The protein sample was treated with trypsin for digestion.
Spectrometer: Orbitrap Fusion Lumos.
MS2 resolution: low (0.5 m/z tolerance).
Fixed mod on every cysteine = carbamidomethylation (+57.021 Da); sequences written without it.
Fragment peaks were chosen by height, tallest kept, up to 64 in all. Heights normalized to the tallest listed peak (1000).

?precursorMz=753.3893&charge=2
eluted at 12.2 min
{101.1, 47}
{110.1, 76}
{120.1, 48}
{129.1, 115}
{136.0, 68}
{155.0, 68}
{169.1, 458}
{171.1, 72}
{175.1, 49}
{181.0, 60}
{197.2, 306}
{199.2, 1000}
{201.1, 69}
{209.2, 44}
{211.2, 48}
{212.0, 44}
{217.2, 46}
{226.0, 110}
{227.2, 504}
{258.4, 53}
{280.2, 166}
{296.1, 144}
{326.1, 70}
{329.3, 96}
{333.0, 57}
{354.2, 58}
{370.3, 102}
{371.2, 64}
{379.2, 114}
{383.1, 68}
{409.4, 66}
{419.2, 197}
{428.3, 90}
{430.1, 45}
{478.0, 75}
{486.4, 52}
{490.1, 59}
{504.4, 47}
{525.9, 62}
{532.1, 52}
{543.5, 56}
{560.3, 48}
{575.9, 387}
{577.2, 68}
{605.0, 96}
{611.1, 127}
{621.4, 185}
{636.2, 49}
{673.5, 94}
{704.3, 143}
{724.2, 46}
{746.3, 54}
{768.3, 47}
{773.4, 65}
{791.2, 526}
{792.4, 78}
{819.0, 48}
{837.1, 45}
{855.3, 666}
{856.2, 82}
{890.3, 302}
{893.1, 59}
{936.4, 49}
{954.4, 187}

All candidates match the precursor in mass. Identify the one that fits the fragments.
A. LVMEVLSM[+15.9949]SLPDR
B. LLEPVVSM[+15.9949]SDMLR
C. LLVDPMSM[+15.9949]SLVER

Chosen: B (LLEPVVSM[+15.9949]SDMLR).

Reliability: 99%
Annotated peaks: y1 175.1, y3 419.2, y5 621.4, y6 768.3, y7 855.3, y7++ 428.3, y8 954.4, y10++ 575.9, b2 227.2, y8-H2O 936.4, b2-H2O 209.2, a2 199.2, y7 M+1 856.2